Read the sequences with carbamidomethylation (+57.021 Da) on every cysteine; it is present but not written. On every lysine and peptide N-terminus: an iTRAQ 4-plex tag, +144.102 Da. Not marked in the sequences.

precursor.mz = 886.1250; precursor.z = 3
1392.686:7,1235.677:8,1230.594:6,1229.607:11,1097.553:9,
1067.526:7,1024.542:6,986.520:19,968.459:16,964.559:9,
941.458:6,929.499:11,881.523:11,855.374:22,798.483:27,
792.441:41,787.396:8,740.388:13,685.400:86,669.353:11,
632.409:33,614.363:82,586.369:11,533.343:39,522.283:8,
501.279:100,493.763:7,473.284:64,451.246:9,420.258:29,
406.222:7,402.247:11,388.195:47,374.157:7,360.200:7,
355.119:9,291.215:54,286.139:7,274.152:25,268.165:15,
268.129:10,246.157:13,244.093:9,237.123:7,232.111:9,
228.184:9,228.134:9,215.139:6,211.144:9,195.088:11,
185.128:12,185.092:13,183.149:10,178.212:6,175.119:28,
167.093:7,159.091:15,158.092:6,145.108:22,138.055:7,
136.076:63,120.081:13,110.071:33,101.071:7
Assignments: 291.215 = y1+; 420.258 = y2+; 533.343 = y3+; 632.409 = y4+; 792.441 = y5+; 929.499 = y6+; 986.520 = y7+; 493.763 = y7++; 1229.607 = y9+; 274.152 = b1+; 388.195 = b2+; 501.279 = b3+; 614.363 = b4+; 685.400 = b5+; 798.483 = b6+; 402.247 = y2-H2O+; 1097.553 = y8-H2O+; 881.523 = b7-H2O+; 246.157 = a1+; 360.200 = a2+; 473.284 = a3+; 586.369 = a4+; 167.093 = internal GH-CO; 185.128 = internal LA; 195.088 = internal GH; 215.139 = internal LT; 228.134 = internal NL; 244.093 = internal NE; 355.119 = internal GHC; 110.071 = H immonium; 136.076 = Y immonium; 145.108 = intact tag
First choice: ENLLALTTTYYNEGHCVLEK - high
Theoretical neutral mass: 2655.3458 Da | From protein: Epididymal-specific lipocalin-5 (Lcn5, A2AJB7) | Location: 74-93 | Taxon: Mus musculus | Observed mass: 2655.353 Da

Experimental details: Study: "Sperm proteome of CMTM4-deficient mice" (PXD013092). Sample: Mus musculus. The sample: material: sperm; itraq mix: Cmtm4 knockout and wild type. The proteins had been digested by trypsin. The instrument was Q Exactive.